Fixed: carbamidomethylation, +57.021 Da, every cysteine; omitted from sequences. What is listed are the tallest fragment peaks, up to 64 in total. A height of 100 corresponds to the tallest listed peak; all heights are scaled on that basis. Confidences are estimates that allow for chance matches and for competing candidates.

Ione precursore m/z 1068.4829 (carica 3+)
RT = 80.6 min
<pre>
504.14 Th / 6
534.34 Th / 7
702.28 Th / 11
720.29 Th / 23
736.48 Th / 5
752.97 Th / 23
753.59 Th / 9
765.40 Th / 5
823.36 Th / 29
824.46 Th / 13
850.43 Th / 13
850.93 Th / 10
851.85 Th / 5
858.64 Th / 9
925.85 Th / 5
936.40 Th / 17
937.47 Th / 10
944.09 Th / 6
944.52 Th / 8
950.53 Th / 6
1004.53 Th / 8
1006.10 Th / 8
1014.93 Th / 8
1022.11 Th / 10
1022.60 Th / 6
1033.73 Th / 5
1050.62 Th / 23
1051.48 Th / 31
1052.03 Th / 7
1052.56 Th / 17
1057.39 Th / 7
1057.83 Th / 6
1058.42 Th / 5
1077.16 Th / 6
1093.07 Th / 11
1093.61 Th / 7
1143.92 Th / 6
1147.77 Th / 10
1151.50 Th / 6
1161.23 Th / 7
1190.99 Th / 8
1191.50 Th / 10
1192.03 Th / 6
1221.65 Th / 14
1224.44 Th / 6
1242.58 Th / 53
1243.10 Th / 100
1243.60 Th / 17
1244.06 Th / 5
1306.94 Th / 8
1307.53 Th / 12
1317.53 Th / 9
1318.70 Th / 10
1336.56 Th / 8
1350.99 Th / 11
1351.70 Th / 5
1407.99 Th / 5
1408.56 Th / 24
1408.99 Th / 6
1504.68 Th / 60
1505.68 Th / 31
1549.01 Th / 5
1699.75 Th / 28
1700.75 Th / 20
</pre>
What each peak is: y5 (534.34), y7 (736.48), y8 (823.36), y9 (936.40), y10 (1051.48), y12 (1221.65), y13 (1336.56), y15 (1504.68), y15^2+ (752.97), y19^2+ (944.09), y20^2+ (1022.11), y21^2+ (1057.39), y22^2+ (1093.07), y25^2+ (1243.10), y26^2+ (1307.53), y27^2+ (1350.99), y28^2+ (1408.56), b5 (504.14), b7 (720.29), b13 (1317.53), b17 (1699.75), b17^2+ (850.43), b22^2+ (1077.16), b24^2+ (1191.50), y13-H2O (1318.70), b7-H2O (702.28), y8 iso1 (824.46), y9 iso1 (937.47), y15 iso1 (1505.68), b17 iso1 (1700.75)
Plausible peptides:
* AADMDSEPTTAARPEGVPADAVDISSDGGLCK 0.99
Mods: only the fixed ones | Formula: C130H211N37O53S2 | Mass error: -3.9 ppm | Explained intensity: 65% | Bond coverage: 16 of 31 | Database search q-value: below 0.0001 | Taxon: Prymnesium parvum | Measured neutral mass: 3202.427 Da | Stretches of unproven order: A1-M4, P8-T10, P14-V17, P18-A19, A21-V22, S26-D27, G28-K32

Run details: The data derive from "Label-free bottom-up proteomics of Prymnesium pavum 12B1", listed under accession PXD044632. This one is from Prymnesium parvum. Recorded for this sample: strain: 12B1; material: lyophilized cell pellet; extract: tryptic peptides (urea/SDS lysate). The digesting enzyme was trypsin. How were the spectra acquired? On Orbitrap Fusion, using CID. Fragment tolerance: 0.5 m/z.